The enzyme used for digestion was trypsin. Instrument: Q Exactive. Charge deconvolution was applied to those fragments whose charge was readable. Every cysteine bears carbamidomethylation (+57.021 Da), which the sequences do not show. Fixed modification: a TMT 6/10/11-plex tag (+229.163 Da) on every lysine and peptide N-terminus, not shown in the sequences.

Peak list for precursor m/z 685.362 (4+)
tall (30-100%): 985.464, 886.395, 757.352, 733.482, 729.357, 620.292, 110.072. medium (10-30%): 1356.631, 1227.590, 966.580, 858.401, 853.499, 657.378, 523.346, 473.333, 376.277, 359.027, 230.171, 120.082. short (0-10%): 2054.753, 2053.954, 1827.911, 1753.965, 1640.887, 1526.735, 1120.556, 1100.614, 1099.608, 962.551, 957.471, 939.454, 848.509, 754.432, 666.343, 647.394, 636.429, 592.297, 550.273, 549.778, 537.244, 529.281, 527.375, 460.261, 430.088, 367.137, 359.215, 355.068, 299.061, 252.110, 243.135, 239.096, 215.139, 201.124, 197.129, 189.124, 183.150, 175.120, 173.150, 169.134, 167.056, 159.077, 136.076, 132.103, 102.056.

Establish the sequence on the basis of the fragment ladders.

Precursor (4+) at m/z 685.362: neutral mass 2737.419 Da.

Reading the y ions from the C-terminus, with water plus a proton (19.018) as the start:
y1 376.277: +357.259 = K(+229.16)
y2 523.346: +147.069 = F
y3 636.429: +113.083 = L/I
y4 733.482: +97.053 = P
y5 848.509: +115.027 = D
y6 962.551: +114.042 = N
y7 1099.608: +137.057 = H
y 1640.887: +541.279 = an unread stretch
y 1753.965: +113.078 = L/I
MH+ - last y ion: 984.46 = an unread stretch

b ladder (N-terminus first), start = proton (1.007):
b1 359.215: +358.208 = E with the terminal +229.16
b2 460.261: +101.046 = T
b3 620.292: +160.031 = C(+57.02)
b4 757.352: +137.060 = H
b5 886.395: +129.043 = E
b6 985.464: +99.069 = V
b8 1227.590: +242.126 = perhaps E + L/I (order unknown)
b9 1356.631: +129.041 = E
b11 1526.735: +170.104 = perhaps A + V, or G + L/I (order unknown)

Across the two ladders, b 1227.590 to the complement of y 1640.887: 129.04 = E
Across the two ladders, b 1526.735 to the complement of y 1099.608: 113.09 = L/I

These steps get as far as ETCHEVLEE[170.104]LHNDPLFK, leaving the gaps open. L is written for L/I.

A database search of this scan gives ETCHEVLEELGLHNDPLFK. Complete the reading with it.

170.104: LG, 170.106 by calculation
The peptide's calculated mass is 2737.415 Da.

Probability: 0.99
Annotated peaks: 886.395 is b5+, 110.072 is imm H, 733.482 is y4+, 757.352 is b4+, 729.357 is a4+, 985.464 is b6+, 620.292 is b3+, 376.277 is y1+, 230.171 is intact tag, 858.401 is a5+, 523.346 is y2+, 1356.631 is b9+, 120.082 is imm F, 1227.590 is b8+, 1526.735 is b11+, 957.471 is a6+, 592.297 is a3+, 367.137 is int(HND), 962.551 is y6+, 636.429 is y3+, 848.509 is y5+, 102.056 is imm E, 1753.965 is y13+, 549.778 is b7++, 460.261 is b2+, 252.110 is int(HN), 1640.887 is y12+, 215.139 is int(LE-CO), 1099.608 is y7+, 243.135 is int(LE), 359.215 is b1+